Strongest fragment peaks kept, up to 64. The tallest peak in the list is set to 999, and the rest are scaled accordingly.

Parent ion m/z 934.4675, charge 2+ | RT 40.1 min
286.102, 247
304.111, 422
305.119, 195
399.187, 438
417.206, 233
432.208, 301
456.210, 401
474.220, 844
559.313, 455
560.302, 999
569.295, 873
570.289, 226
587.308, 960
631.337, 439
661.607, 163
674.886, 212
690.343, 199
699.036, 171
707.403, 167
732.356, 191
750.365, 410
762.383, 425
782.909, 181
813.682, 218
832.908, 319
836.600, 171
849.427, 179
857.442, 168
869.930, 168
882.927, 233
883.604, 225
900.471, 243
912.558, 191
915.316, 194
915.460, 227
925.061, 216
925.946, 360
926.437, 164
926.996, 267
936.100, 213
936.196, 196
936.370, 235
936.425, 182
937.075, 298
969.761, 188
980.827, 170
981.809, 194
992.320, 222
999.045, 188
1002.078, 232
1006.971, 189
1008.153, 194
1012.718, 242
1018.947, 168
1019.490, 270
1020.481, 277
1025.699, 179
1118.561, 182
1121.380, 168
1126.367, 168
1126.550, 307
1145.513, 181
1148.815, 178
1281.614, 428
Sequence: SESIGIYVQEMAKLDAN - fairly confident, 90%
Modified residues: none
Formula: C80H130N20O29S
Calculated mass: 1866.9033 Da
Error: +9.2 ppm
Cleavages seen: 11 of 16
Protein's organism: Mus musculus
Neutral mass: 1866.920 Da
Order not shown by the fragments: S1-S3, Q9-E10, L14-D15, A16-N17
Peak annotations:
mz,ion
286.102,b3-H2O
304.111,b3
399.187,b4-H2O
417.206,b4
432.208,y4
456.210,b5-H2O
474.220,b5
559.313,a6
560.302,y5
569.295,b6-H2O
587.308,b6
631.337,y6
732.356,b7-H2O
750.365,b7
762.383,y7
782.909,y14++
832.908,b15++
849.427,b8
925.946,p-NH3++
1019.490,y9
1118.561,y10
1281.614,y11

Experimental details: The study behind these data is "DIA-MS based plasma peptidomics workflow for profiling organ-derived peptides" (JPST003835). The sample originates from Mus musculus. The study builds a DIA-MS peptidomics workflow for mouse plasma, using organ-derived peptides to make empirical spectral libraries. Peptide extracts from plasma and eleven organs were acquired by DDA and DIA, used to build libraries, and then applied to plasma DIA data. Recorded for this sample: material: cerebellum; extract: endogenous peptide extract. These peptides were analyzed without prior protease digestion. The mass spectrometer used for acquisition was timsTOF HT.